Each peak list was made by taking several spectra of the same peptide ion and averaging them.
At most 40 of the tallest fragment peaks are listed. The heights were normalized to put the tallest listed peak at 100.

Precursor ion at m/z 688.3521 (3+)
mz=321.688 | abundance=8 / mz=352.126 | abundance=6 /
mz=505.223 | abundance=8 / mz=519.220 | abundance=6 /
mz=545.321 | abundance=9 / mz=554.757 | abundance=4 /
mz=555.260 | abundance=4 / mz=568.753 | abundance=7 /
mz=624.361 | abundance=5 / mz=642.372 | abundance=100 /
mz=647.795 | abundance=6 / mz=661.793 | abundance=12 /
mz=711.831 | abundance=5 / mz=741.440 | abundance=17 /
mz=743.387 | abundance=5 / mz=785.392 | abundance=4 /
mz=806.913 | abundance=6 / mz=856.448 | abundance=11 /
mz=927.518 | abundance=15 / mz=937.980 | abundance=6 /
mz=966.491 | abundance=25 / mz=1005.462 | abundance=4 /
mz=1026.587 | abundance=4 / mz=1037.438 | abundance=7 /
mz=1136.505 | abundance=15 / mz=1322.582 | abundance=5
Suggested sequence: MGYVQTHGYVWVPPTLSK (confident, 99%)
PTMs: none
Bond coverage: 9 of 17
Residues the ladder does not order: Q5-Y9, P14-K18
Peak labels: {"321.688": "y6++", "352.126": "b3", "519.220": "b9++", "545.321": "y5", "568.753": "b10++", "624.361": "y6-H2O", "642.372": "y6", "661.793": "b11++", "741.440": "y7", "806.913": "y14++", "856.448": "y15++", "927.518": "y8", "937.980": "y16++", "966.491": "y17++", "1026.587": "y9", "1037.438": "b9", "1136.505": "b10", "1322.582": "b11"}

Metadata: Origin (species): Zea mays. Fragmentation technique: CID.